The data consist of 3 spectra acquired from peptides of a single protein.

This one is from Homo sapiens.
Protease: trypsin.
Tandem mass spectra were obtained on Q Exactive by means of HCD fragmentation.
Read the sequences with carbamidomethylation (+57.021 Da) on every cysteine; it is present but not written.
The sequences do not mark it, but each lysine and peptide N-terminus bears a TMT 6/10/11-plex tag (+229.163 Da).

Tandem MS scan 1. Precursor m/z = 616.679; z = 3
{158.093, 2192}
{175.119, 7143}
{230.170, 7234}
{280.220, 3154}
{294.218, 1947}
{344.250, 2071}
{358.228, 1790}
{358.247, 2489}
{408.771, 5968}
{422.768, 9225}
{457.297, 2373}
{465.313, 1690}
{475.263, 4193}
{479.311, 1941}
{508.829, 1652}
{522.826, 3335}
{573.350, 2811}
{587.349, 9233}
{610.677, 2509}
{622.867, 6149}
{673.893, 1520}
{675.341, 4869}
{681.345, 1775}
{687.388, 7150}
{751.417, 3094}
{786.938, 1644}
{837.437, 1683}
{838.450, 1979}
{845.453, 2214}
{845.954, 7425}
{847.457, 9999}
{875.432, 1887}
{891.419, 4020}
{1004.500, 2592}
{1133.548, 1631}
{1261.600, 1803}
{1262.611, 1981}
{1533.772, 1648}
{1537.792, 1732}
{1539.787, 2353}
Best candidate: KQELSEAEQATR
Assignment confidence: 0.99
Ions assigned: y1 175.119, y4 475.263, y6 675.341, y8 891.419, y9 1004.500, y10 1133.548, y11 1261.600, b1++ 294.218, b2++ 358.247, b3++ 422.768, b4++ 479.311, b5++ 522.826, b6++ 587.349, b7++ 622.867, b8++ 687.388, b9++ 751.417, b10++ 786.938, y1-NH3 158.093, prec-H2O+++ 610.677, intact tag 230.170, y11 isotope 1262.611

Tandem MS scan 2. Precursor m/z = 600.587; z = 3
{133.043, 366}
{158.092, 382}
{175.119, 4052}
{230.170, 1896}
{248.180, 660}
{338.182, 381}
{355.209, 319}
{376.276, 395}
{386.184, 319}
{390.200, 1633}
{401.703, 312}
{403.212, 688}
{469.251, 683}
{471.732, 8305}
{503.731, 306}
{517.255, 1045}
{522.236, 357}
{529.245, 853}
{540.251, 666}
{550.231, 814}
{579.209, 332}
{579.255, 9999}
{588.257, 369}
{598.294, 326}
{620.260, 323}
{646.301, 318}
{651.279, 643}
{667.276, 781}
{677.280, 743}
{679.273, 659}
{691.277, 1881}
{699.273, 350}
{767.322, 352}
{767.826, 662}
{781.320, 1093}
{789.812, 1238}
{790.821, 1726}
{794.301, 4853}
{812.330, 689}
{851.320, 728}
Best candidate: CCEDGM[+15.9949]RENPMR
Assignment confidence: 0.99
Ions assigned: y1 175.119, y3 403.212, y4 517.255, y5 646.301, y6++ 401.703, y8++ 503.731, b1 390.200, b2 550.231, b3 679.273, b4 794.301, b5 851.320, b9++ 699.273, y1-NH3 158.092, y3-NH3 386.184, y8-CH4SO++ 471.732, a2 522.236, a3 651.279, prec-CH4SO+++ 579.255, Imm-C(cam) 133.043, intact tag 230.170

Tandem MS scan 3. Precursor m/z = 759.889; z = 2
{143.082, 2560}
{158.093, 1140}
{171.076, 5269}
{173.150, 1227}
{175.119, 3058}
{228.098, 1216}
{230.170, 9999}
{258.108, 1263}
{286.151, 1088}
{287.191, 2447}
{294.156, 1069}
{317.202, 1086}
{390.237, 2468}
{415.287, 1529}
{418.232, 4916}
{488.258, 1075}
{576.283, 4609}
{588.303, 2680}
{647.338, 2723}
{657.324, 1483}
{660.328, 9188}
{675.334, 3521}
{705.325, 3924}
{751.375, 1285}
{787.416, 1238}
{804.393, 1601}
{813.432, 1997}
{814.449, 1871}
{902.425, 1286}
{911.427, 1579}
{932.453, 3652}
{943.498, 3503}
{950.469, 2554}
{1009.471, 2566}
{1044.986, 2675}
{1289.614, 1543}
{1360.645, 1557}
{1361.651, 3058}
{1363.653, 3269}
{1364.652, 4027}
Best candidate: SGSDEVQVGQQR
Assignment confidence: 0.99
Ions assigned: y1 175.119, y4 488.258, y7 814.449, y8 943.498, b1 317.202, b4 576.283, b5 705.325, b6 804.393, b7 932.453, y1-NH3 158.093, y2-NH3 286.151, prec-NH3++ 751.375, intact tag 230.170

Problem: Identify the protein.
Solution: Complement C3 (C3, P01024).